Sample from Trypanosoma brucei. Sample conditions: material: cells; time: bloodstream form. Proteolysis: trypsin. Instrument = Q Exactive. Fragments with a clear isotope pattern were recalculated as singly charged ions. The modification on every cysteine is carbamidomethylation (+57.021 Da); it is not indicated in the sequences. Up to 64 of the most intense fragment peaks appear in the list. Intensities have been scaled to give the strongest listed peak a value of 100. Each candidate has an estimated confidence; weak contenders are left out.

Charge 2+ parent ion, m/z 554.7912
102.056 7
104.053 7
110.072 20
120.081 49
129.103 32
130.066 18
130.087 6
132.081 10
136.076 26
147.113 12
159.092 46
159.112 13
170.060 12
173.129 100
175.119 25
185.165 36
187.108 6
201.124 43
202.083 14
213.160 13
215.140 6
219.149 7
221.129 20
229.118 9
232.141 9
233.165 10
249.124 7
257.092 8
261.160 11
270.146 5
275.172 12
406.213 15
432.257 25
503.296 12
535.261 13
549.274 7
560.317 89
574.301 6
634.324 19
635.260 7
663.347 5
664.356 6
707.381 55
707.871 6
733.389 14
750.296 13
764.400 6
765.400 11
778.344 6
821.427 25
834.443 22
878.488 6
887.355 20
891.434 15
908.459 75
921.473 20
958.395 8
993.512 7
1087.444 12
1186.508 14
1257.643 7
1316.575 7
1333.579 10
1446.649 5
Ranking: {"SLSNFGASIGR": "confident"}
PTMs: none
Formula: C47H77N15O16
Monoisotopic mass: 1107.5673 Da
Error: +0.5 ppm
Fragment ions: a2 173.129, y6 560.317, y9 908.459, y7 707.381, immonium F 120.081, b2 201.124, y4 432.257, y1 175.119, y8 821.427, y9-NH3 891.434, SN internal 202.083, y5 503.296, y2 232.141, b5 549.274, b3-H2O 270.146